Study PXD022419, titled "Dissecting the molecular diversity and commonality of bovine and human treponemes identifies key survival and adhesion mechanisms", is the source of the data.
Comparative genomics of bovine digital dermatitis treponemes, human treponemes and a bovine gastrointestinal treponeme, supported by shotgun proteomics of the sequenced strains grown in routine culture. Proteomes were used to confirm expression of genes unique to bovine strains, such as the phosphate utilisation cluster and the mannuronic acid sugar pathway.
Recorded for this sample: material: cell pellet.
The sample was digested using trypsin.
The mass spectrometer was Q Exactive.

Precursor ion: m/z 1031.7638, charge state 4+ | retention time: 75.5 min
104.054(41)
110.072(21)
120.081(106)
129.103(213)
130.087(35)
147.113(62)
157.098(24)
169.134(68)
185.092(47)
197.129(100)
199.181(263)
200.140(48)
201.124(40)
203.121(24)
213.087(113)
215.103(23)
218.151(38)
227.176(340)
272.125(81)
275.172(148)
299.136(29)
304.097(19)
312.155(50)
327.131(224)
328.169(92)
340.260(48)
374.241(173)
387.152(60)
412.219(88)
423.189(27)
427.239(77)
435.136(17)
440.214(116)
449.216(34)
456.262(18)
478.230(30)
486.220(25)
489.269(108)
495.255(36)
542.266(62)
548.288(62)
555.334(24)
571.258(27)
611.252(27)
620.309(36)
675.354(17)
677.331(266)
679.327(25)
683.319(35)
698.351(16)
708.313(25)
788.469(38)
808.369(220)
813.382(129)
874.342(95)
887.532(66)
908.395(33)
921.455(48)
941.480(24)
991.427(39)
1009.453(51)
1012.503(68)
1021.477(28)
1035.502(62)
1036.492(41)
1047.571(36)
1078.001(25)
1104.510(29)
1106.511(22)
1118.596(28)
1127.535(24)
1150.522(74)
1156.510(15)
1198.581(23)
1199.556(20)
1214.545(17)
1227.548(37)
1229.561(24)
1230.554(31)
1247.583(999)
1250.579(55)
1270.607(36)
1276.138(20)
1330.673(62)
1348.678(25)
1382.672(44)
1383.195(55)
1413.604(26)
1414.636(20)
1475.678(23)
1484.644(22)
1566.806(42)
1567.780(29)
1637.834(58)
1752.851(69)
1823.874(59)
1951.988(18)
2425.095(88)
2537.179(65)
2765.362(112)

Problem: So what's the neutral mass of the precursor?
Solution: Take the m/z, subtract 1.00728, multiply what remains by 4, and you get 4123.026 Da.

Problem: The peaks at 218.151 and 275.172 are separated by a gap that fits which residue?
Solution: gap=57.021; residue=glycine (G); residue mass=57.021

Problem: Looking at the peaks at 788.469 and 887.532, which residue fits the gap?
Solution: The residue matching the gap of 99.063 is valine (V), residue mass 99.068.

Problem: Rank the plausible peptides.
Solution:
1) IILPVDHVC(cam)AETFAADAKPVMVDGVDIPDNLMGMDVGAK [99%]

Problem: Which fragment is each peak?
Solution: 104.054 -> imm(M), 110.072 -> imm(H), 120.081 -> imm(F), 129.103 -> y1-H2O, 130.087 -> y1-NH3, 147.113 -> y1, 157.098 -> internal-GV, 169.134 -> internal-PV-CO, 185.092 -> internal-PD-CO, 197.129 -> internal-PV, 199.181 -> a2, 200.140 -> y2-H2O, 201.124 -> y2-NH3, 213.087 -> internal-PD, 215.103 -> internal-VD, 218.151 -> y2, 227.176 -> b2, 272.125 -> internal-VDG, 275.172 -> y3, 304.097 -> internal-GMD, 312.155 -> internal-PVD, 327.131 -> internal-PDN, 328.169 -> internal-PVM, 340.260 -> b3, 374.241 -> y4, 387.152 -> internal-DGVD, 412.219 -> internal-DAKP, 427.239 -> internal-PVMV, 435.136 -> internal-MGMD, 440.214 -> internal-IPDN, 449.216 -> internal-PVDH, 456.262 -> internal-KPVM, 489.269 -> y5, 542.266 -> internal-PVMVD, 571.258 -> internal-PDNLM, 620.309 -> y6, 677.331 -> y7, 708.313 -> internal-PVDHVC(cam), 788.469 -> b7, 808.369 -> y8, 887.532 -> b8, 921.455 -> y9, 1035.502 -> y10, 1047.571 -> b9, 1078.001 -> y21-H2O²⁺, 1118.596 -> b10, 1150.522 -> y11, 1229.561 -> y12-H2O, 1230.554 -> y12-NH3, 1247.583 -> y12, 1270.607 -> y25-H2O²⁺, 1330.673 -> b12-H2O, 1348.678 -> b12, 1382.672 -> b26²⁺, 1475.678 -> y14, 1566.806 -> b14, 1637.834 -> b15, 1752.851 -> b16, 1823.874 -> b17, 1951.988 -> b18

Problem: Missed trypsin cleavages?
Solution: Missed sites: 0.